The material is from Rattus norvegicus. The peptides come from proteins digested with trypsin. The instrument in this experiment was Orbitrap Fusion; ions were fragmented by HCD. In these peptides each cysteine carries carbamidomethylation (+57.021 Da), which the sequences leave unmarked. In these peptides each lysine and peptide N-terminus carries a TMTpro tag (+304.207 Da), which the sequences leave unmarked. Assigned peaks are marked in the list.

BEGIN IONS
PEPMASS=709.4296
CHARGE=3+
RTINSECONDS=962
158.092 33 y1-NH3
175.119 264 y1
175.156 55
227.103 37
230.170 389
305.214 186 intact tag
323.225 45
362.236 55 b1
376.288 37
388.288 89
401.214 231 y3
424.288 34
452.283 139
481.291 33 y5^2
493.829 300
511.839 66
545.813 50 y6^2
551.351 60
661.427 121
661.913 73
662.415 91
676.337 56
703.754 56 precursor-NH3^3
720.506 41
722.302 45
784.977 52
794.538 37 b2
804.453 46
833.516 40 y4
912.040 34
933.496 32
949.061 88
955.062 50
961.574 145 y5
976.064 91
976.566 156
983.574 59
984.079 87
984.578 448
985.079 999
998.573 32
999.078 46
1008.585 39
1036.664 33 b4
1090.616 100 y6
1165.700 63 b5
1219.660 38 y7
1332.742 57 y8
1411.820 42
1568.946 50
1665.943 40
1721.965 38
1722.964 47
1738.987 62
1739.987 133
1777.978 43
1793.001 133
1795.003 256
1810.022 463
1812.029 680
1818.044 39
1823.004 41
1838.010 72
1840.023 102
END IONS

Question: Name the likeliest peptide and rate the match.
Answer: GKLEEQKPER (secure, 99%)

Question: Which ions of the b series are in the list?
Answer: b1, b2, b4 and b5.

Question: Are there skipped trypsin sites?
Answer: The count is 1, after K2.